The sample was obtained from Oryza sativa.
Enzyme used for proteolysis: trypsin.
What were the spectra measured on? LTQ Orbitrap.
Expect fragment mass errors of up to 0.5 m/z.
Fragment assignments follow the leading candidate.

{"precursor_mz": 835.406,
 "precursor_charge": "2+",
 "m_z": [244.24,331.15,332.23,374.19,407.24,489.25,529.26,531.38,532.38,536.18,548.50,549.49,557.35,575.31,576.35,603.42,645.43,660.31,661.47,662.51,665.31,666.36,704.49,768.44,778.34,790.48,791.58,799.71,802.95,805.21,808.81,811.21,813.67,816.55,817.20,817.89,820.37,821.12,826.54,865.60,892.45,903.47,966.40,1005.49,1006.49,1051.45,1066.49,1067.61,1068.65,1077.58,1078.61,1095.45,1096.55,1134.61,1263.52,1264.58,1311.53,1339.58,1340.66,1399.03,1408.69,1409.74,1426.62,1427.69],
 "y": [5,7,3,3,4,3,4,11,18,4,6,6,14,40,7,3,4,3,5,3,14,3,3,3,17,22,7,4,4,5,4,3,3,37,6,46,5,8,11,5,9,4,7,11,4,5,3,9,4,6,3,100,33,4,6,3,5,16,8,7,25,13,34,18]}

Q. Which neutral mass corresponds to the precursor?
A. Result 1668.797 Da; calc: (m/z − 1.00728) × 2.

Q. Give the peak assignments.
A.
- b9, 1095.45
- y5, 575.31
- b12, 1426.62
- b9 isotope, 1096.55
- b12-H2O, 1408.69
- b12 isotope, 1427.69
- b6, 778.34
- b11, 1339.58
- b5, 665.31
- y5-H2O, 557.35
- b12-H2O isotope, 1409.74
- parent-H2O++, 826.54
- y9, 1005.49
- y8, 892.45
- b11 isotope, 1340.66
- b8, 966.40
- y3, 331.15
- y5 isotope, 576.35
- y11, 1263.52
- b9-H2O, 1077.58
- y2, 244.24
- b4, 536.18
- y9 isotope, 1006.49
- y10, 1134.61
- b3, 407.24
- b9-H2O isotope, 1078.61
- y11 isotope, 1264.58
- b5 isotope, 666.36

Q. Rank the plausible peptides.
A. SYREEISTEPFSPK
Confidence in the match: 0.99
Other possibilities: none found

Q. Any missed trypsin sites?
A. Missed cleavage count: 1; located after R3.

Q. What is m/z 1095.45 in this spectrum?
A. At m/z 1095.45: b9, corresponding to the first 9 residues (SYREEISTE), charge 1+.

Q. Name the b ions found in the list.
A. b3, b4, b5, b6, b8, b9, b11 and b12.

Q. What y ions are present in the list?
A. y2, y3, y5, y8, y9, y10 and y11.